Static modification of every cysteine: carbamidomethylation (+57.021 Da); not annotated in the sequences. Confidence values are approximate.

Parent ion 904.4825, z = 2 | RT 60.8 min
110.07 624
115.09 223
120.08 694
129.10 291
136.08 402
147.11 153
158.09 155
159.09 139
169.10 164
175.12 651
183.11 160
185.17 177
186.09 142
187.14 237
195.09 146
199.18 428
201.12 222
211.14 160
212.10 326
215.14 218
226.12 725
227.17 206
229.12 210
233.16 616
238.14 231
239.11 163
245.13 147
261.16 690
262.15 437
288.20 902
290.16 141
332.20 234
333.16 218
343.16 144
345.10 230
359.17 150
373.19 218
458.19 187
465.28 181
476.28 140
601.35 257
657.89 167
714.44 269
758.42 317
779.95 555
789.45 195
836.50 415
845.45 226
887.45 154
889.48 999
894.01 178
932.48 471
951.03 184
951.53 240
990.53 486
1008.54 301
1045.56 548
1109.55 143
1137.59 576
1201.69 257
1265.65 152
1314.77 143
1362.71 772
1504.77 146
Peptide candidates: {"IFANPQFTPLLM[+31.9898]DIR": "85%"}
Chemical formula: C83H130N20O23S | Calculated mass: 1806.9338 Da | Share of listed intensity explained: 37% | Order not shown by the fragments: I1-F2, P9-D13
Annotated peaks:
mz,ion
120.08,imm. F
158.09,y1-NH3
175.12,y1
233.16,a2
261.16,b2
288.20,y2
332.20,b3
333.16,int. FAN
373.19,int. PQF
889.48,y7
990.53,y8
1137.59,y9
1265.65,y10
1362.71,y11

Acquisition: Proteins were subjected to digestion with trypsin. Recorded with HCD fragmentation (instrument: Q Exactive).